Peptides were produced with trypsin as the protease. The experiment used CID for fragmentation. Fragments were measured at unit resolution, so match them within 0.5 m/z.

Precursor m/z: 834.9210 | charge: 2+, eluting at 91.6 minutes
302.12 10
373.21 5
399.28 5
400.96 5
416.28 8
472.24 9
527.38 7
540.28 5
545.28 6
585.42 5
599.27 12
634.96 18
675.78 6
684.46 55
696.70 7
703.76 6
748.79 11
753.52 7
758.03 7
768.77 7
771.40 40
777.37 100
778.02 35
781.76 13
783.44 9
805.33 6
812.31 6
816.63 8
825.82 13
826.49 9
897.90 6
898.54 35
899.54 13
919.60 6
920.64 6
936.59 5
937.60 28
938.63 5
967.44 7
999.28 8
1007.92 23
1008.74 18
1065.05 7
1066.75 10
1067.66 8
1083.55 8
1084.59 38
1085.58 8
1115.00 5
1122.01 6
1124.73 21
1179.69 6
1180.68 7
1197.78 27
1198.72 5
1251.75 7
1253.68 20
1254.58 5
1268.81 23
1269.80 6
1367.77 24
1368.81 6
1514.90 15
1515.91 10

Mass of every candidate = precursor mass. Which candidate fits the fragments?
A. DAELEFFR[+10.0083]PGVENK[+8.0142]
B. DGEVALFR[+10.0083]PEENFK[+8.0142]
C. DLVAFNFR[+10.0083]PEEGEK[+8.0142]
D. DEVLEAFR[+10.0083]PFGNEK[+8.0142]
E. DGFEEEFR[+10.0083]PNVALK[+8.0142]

B.

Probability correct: 0.99
Assignments: [(777.37, "y_13(2+)"), (684.46, "y_11(2+) or b_12(2+)"), (771.40, "y_6"), (1084.59, "y_8"), (898.54, "b_8"), (937.60, "y_7"), (1197.78, "y_9"), (1367.77, "y_11 or b_12"), (1268.81, "y_10"), (1124.73, "b_10"), (1253.68, "b_11"), (634.96, "y_10(2+)"), (1514.90, "b_13"), (825.82, "precursor-H2O(2+)"), (899.54, "b_8 isotope"), (599.27, "y_9(2+)"), (1066.75, "y_8-H2O"), (1515.91, "b_13 isotope"), (302.12, "b_3"), (472.24, "b_5"), (1085.58, "y_8 isotope"), (416.28, "y_3"), (753.52, "y_6-H2O"), (1180.68, "y_9-NH3"), (527.38, "y_4-H2O"), (1251.75, "y_10-NH3"), (920.64, "y_7-NH3"), (919.60, "y_7-H2O"), (1179.69, "y_9-H2O"), (1269.80, "y_10 isotope"), (545.28, "y_4"), (585.42, "b_6"), (1254.58, "b_11 isotope"), (1198.72, "y_9 isotope"), (938.63, "y_7 isotope"), (373.21, "a_4"), (399.28, "y_3-NH3")]